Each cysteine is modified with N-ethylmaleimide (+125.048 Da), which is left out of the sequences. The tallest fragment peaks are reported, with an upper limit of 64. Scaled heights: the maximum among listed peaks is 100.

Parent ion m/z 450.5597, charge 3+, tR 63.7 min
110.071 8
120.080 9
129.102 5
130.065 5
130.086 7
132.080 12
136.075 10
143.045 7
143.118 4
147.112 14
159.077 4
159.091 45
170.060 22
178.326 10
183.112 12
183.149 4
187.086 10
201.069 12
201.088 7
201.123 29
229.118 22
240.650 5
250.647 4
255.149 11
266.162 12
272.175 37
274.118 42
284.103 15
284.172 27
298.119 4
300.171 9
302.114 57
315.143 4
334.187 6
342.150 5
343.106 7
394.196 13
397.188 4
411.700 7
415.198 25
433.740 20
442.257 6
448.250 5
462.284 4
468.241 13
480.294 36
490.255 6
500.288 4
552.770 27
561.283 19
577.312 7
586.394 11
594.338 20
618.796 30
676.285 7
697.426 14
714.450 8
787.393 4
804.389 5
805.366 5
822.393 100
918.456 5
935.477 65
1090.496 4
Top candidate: IN[Deamidated]WICNPVHK
Est. probability: 0.99
Modifications: deamidation on N2 | Theoretical neutral mass: 1348.6598 Da | Mass error: -1.9 ppm | Bonds covered: 8 of 9 | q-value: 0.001 | Precursor neutral mass: 1348.657 Da
Fragment assignments:
| m/z | ion |
|---|---|
| 822.39 | y6 |
| 935.48 | y7 |
| 302.11 | internal-N[Deamidated]W |
| 159.09 | imm. W |
| 274.12 | internal-N[Deamidated]W-CO |
| 272.18 | internal-WI-CO |
| 480.29 | y4 |
| 618.80 | y9^2 |
| 201.12 | a2 |
| 284.17 | y2 |
| 552.77 | y8-NH3^2 |
| 415.20 | b3 |
| 229.12 | b2 |
| 594.34 | y5 |
| 561.28 | y8^2 |
| 147.11 | y1 |
| 468.24 | y7^2 |
| 266.16 | y2-H2O |
| 300.17 | internal-WI |
| 110.07 | imm. H |
| 411.70 | y6^2 |
| 343.11 | internal-CN |
| 577.31 | y5-NH3 |
| 130.09 | y1-NH3 |
| 334.19 | internal-PVH |
| 240.65 | y4^2 |
| 342.15 | internal-IC |
| 918.46 | y7-NH3 |
| 805.37 | y6-NH3 |
| 129.10 | y1-H2O |
| 462.28 | y4-H2O |
| 397.19 | b3-H2O |

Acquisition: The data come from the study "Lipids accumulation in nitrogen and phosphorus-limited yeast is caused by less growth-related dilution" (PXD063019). The study's record names Yarrowia lipolytica and Rhodotorula toruloides. Experimental condition: strain: IFO0880; material: cells; method: label-free data-dependent acquisition, Orbitrap Fusion Lumos. For digestion, trypsin was used. The spectra were recorded with HCD fragmentation.